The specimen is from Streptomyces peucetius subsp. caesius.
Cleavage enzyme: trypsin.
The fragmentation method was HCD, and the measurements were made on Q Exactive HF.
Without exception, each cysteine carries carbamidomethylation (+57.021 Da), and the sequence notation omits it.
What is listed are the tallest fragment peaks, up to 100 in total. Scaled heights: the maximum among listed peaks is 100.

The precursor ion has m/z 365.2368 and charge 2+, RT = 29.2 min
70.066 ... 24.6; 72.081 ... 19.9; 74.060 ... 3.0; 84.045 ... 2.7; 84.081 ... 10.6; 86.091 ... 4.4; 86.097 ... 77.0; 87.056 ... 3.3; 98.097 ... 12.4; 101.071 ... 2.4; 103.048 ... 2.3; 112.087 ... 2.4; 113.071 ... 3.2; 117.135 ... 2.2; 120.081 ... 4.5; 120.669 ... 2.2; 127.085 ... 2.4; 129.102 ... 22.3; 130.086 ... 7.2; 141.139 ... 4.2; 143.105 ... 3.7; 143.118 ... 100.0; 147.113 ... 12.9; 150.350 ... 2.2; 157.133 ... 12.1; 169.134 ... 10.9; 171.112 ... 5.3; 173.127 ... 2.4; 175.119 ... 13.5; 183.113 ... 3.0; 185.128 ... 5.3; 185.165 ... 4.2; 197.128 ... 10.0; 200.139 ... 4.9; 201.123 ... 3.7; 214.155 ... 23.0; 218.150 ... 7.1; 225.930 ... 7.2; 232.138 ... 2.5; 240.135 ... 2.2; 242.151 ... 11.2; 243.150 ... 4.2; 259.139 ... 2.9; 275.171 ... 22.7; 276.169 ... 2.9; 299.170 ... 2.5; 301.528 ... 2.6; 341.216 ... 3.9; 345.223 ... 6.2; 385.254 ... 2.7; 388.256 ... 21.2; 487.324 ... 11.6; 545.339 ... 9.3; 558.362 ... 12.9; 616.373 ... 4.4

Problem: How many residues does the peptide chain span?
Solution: The peptide has 7 residues.

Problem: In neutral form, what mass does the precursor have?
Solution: First m/z − 1.00728, then × 2: 728.459 Da.

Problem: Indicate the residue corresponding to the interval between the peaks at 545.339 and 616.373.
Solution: Here the gap is 71.034, a match for alanine (A) with its residue mass of 71.037.

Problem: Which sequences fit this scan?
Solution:
#1 LAGVLTR, 98%

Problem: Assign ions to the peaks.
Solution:
86.097: imm(L/I)
214.155: a_3
72.081: imm(V)
175.119: y_1
157.133: a_2
242.151: b_3
545.339: y_5
185.128: b_2
616.373: y_6
341.216: b_4
74.060: imm(T)
259.139: y_2-NH3
276.169: y_2
112.087: imm(R-NH3)

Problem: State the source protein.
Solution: GMP reductase (guaB1, A0ABY6I5N4), residues 191 to 197.

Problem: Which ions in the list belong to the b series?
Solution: b2, b3 and b4.

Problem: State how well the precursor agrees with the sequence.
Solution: With a calculated m/z of 365.2345, the error comes to +6.3 ppm.